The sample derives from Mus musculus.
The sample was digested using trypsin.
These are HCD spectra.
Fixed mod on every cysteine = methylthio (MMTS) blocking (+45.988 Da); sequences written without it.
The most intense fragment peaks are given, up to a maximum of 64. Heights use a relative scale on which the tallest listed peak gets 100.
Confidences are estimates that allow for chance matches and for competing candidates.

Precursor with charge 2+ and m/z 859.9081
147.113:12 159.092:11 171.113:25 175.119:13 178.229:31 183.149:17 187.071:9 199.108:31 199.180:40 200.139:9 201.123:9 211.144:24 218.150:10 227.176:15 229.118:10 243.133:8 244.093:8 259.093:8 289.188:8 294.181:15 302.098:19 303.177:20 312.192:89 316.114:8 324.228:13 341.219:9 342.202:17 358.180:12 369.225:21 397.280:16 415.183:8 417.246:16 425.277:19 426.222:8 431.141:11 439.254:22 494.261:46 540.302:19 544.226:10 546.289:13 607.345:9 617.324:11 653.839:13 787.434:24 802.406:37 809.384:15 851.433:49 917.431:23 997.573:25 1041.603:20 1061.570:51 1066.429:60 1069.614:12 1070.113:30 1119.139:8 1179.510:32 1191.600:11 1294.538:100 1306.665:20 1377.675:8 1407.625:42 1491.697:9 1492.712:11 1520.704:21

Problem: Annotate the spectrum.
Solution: 147.113 = y1; 218.150 = y2; 289.188 = y3; 417.246 = y4; 546.289 = y5; 617.324 = y6; 802.406 = y8; 917.431 = y9; 1066.429 = y10; 1179.510 = y11; 1294.538 = y12; 1407.625 = y13; 1520.704 = y14; 809.384 = y15 2+; 199.108 = b2; 312.192 = b3; 425.277 = b4; 540.302 = b5; 200.139 = y2-H2O; 201.123 = y2-NH3; 294.181 = b3-H2O; 171.113 = a2; 397.280 = a4; 183.149 = PL-CO internal; 199.180 = LI-CO internal; 211.144 = PL internal; 227.176 = LI internal; 229.118 = ID internal; 324.228 = PLI internal; 342.202 = LID internal; 439.254 = PLID internal

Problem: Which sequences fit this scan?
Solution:
* TPLIDLCDGQAEQAAK | high

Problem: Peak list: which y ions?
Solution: y1, y2, y3, y4, y5, y6, y8, y9, y10, y11, y12, y13, y14 and y15.

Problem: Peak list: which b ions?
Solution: b2, b3, b4 and b5.